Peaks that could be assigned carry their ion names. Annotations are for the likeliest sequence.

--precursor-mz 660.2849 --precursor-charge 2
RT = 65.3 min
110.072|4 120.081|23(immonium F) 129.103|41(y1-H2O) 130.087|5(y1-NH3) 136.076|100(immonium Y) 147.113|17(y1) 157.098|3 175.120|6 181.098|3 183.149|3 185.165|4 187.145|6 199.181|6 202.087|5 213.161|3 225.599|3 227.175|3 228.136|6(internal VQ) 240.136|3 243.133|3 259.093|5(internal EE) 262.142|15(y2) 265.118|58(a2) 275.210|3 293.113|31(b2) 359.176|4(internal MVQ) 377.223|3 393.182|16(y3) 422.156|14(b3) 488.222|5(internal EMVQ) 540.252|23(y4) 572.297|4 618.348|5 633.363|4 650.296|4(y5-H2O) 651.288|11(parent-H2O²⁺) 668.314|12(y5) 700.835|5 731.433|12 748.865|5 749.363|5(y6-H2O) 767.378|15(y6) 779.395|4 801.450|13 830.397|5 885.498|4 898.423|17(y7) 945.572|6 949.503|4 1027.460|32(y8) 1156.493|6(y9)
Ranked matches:
- YEEMVQFMDK | almost certain
Modified residues: none
Calculated mass: 1318.5574 Da
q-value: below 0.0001
Residues the ladder does not order: none

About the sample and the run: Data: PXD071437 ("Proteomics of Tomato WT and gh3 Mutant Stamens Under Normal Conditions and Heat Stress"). The sample originates from Solanum lycopersicum. Recorded for this sample: strain: Micro-Tom; material: stamens from 10 mm floral buds. The digesting enzyme was trypsin. Instrument | Q Exactive.